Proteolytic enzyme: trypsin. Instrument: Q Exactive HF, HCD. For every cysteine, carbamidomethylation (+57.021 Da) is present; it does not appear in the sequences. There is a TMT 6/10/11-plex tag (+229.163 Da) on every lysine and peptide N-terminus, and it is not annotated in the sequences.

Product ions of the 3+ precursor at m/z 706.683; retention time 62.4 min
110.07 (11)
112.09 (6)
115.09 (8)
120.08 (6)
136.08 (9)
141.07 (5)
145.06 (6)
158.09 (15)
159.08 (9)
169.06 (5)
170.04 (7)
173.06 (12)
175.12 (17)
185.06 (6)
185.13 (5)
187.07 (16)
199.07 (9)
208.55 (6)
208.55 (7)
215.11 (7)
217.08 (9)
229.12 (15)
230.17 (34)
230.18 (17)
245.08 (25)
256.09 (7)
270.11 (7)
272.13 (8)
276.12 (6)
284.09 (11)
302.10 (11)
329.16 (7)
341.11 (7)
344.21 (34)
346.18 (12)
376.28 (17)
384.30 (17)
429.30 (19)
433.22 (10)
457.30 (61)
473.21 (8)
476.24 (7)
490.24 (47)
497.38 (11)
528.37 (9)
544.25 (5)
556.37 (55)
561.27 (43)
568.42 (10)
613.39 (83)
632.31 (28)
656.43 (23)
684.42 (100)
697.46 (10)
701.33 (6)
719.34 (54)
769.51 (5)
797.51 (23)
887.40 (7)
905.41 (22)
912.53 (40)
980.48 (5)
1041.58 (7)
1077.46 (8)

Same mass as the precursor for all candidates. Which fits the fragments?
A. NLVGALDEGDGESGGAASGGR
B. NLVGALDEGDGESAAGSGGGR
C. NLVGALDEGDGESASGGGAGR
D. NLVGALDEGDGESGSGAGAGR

Choice B (NLVGALDEGDGESAAGSGGGR). b and y ions matched in the spectrum: 13 for A, 17 for B, 14 for C and 13 for D.

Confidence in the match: near certain, 99%
Matched peaks:
112.09: Imm-R-NH3
141.07: int(SA-H2O)
145.06: int(GS)
158.09: y1-NH3
159.08: int(SA)
169.06: int(EG-H2O)
173.06: int(GD)
175.12: y1
185.13: int(AL)
187.07: int(EG)
199.07: int(ES-H2O)
215.11: y2-NH3
217.08: int(ES)
229.12: int(LD)
230.17: whole tag
245.08: int(DE)
272.13: y3-NH3
284.09: int(DEG-H2O)
302.10: int(DEG)
329.16: y4-NH3
344.21: b1
346.18: y4
429.30: a2
433.22: y5
457.30: b2
473.21: y6-NH3
490.24: y6
528.37: a3
544.25: y7-NH3
556.37: b3
561.27: y7
613.39: b4
632.31: y8
656.43: a5
684.42: b5
701.33: y9-H2O
719.34: y9
769.51: a6
797.51: b6
887.40: y11-H2O
905.41: y11
912.53: b7
1041.58: b8
1077.46: y13